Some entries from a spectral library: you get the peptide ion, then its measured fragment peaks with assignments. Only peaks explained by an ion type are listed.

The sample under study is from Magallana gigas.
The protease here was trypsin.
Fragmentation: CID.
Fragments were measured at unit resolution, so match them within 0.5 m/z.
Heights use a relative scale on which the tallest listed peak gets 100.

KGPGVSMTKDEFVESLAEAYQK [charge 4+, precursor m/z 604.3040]
355.2 = 5 y6^2+,
438.4 = 26 y3,
491.4 = 4 y4-H2O,
509.3 = 24 y4,
531.9 = 24 b15^3+,
569.5 = 38 y10^2+ or b16^3+,
593.2 = 100 b17^3+,
621.4 = 7 y5-NH3,
636.2 = 31 b18^3+,
638.4 = 49 y5,
689.0 = 38 b13^2+,
691.4 = 6 y6-H2O,
692.4 = 11 y6-NH3 or y18^3+,
709.4 = 94 y6,
710.4 = 19 y6 iso1,
714.2 = 37 b20^3+,
753.6 = 46 b14^2+,
788.1 = 100 b15-H2O^2+,
797.1 = 83 b15^2+,
844.7 = 12 b16-H2O^2+,
853.6 = 69 b16^2+,
889.2 = 28 b17^2+,
909.5 = 5 y8,
953.8 = 32 b18^2+,
989.3 = 44 b19^2+
Posterior probability: 99%